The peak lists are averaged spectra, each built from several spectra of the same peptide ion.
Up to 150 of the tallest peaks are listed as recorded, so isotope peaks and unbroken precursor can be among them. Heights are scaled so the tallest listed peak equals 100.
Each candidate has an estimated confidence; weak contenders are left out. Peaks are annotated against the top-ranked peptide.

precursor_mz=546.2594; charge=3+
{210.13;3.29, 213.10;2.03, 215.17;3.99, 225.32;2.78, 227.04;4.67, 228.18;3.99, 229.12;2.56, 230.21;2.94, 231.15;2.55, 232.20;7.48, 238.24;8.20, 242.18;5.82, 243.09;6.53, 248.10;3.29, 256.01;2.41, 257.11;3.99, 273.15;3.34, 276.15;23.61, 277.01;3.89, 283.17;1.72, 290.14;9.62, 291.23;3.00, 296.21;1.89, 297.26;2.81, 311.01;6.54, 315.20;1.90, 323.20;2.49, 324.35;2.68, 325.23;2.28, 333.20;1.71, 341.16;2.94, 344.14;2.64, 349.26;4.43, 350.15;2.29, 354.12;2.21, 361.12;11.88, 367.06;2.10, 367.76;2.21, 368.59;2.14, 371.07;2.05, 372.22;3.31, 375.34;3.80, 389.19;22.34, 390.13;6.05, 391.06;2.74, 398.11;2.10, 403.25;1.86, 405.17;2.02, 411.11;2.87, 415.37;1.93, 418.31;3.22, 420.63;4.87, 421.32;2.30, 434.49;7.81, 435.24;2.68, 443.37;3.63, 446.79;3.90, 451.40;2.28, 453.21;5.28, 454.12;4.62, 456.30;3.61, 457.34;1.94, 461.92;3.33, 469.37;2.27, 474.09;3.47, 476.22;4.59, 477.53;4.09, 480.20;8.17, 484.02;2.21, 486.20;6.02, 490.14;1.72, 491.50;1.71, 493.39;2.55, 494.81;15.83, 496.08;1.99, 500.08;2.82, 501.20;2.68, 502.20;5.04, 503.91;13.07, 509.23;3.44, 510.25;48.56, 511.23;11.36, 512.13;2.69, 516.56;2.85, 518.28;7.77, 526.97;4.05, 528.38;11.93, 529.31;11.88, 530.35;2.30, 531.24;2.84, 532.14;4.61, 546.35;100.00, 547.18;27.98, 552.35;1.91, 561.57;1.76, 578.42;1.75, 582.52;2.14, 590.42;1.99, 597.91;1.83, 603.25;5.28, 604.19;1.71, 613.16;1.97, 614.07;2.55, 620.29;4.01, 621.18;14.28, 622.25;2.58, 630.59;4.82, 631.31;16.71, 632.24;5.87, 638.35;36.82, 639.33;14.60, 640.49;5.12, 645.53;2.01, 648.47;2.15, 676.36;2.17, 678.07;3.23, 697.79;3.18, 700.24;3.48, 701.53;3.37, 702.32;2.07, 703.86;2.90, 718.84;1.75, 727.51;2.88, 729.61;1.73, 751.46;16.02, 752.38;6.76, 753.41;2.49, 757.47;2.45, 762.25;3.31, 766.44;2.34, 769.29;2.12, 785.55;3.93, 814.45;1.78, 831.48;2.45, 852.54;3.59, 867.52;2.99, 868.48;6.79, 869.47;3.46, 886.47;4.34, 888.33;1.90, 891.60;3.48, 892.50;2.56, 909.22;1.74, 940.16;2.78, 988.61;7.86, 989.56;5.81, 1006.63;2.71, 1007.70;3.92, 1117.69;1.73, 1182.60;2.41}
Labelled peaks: {"290.14": "y2", "453.21": "y3", "510.25": "y4", "638.35": "y5", "751.46": "y6", "852.54": "y7", "503.91": "y9^2", "276.15": "b2", "389.19": "b3", "502.20": "b4", "631.31": "b5", "886.47": "b8", "620.29": "y5-H2O", "494.81": "y9-H2O^2", "248.10": "a2", "361.12": "a3", "390.13": "b3 13C", "511.23": "y4 13C", "632.24": "b5 13C", "639.33": "y5 13C", "752.38": "y6 13C"}
Suggested sequence: C(cam)DILEPGTLQGYDR (99%)
Mods: carbamidomethylation on C1
Calculated monoisotopic mass: 1635.7563 Da
Source protein: Glutamine synthetase (glnA, P0A9C5)
Protein positions: 90-103
Taxon: Escherichia coli

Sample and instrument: Sample from Escherichia coli. Fragmentation = HCD. Expect fragment mass errors of up to 0.5 m/z.